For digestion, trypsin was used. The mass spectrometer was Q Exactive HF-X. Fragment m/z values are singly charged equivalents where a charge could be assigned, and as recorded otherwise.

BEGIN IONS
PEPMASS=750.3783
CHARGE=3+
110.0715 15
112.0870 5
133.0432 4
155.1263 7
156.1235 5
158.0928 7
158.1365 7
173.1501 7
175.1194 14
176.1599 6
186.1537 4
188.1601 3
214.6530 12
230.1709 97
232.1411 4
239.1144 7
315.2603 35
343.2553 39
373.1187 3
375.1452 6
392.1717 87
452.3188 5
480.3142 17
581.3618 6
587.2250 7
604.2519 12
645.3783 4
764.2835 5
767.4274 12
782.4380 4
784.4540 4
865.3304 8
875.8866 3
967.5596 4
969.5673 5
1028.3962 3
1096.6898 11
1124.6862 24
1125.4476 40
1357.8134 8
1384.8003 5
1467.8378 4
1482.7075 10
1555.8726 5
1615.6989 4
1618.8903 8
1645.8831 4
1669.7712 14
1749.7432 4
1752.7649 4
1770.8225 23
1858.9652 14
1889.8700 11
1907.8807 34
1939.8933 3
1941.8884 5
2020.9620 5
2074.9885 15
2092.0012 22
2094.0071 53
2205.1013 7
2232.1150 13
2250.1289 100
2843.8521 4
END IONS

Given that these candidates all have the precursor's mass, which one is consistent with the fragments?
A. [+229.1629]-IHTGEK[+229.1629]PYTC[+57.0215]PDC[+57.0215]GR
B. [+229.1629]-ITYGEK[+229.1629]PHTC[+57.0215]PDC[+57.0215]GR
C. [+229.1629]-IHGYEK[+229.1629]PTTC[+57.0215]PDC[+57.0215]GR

It is A, [+229.1629]-IHTGEK[+229.1629]PYTC[+57.0215]PDC[+57.0215]GR.

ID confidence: firm, 99%
Fragment annotation: 175.12 is y1, 232.14 is y2, 392.17 is y3, 604.25 is y5, 764.28 is y6, 865.33 is y7, 1028.40 is y8, 1125.45 is y9, 1482.71 is y10, 343.26 is b1, 480.31 is b2, 581.36 is b3, 767.43 is b5, 1124.69 is b6, 1384.80 is b8, 1645.88 is b10, 158.09 is y1-17, 375.15 is y3-17, 587.23 is y5-17, 1467.84 is b9-18, 315.26 is a1, 452.32 is a2, 1096.69 is a6, 239.11 is int(HT), 373.12 is int(C[+57.0215]PD), 645.38 is int(TGEK[+229.1629]), 110.07 is imm. H, 112.09 is imm. R-17, 133.04 is imm. C(cam), 230.17 is intact tag